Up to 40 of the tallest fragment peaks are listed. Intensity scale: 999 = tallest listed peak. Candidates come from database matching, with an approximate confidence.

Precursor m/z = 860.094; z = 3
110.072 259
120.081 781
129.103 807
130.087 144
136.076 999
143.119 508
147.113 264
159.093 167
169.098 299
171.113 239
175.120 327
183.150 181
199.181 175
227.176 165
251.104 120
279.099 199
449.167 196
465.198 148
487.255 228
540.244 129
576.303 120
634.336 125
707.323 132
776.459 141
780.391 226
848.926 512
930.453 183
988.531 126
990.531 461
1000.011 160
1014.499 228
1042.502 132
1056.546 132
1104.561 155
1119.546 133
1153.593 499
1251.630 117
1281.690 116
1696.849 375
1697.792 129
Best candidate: YDSTLGIFDADVKPVGDNAISVD[Dehydrated]GK - 0.20; alternatively YDSTLGIFDADVKPVGDNAIS[Dehydrated]VDGK - 0.20; alternatively anything else - 0.60
The peaks do not settle the modification site.
Observed mass: 2577.260 Da
Assignments, taking the likeliest candidate:
110.072 259 n/a
120.081 781 Imm-F
129.103 807 y1-18
130.087 144 y1-17
136.076 999 Imm-Y
143.119 508 n/a
147.113 264 y1
159.093 167 n/a
169.098 299 n/a
171.113 239 n/a
175.120 327 n/a
183.150 181 n/a
199.181 175 n/a
227.176 165 n/a
251.104 120 a2
279.099 199 b2
449.167 196 b4-18
465.198 148 n/a
487.255 228 y5
540.244 129 n/a
576.303 120 n/a
634.336 125 n/a
707.323 132 n/a
776.459 141 n/a
780.391 226 n/a
848.926 512 n/a
930.453 183 n/a
988.531 126 n/a
990.531 461 n/a
1000.011 160 y20(2+)
1014.499 228 n/a
1042.502 132 n/a
1056.546 132 y11
1104.561 155 n/a
1119.546 133 n/a
1153.593 499 y12
1251.630 117 n/a
1281.690 116 y13
1696.849 375 n/a
1697.792 129 n/a

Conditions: Peptides were generated by digestion with trypsin. Fragmentation: HCD.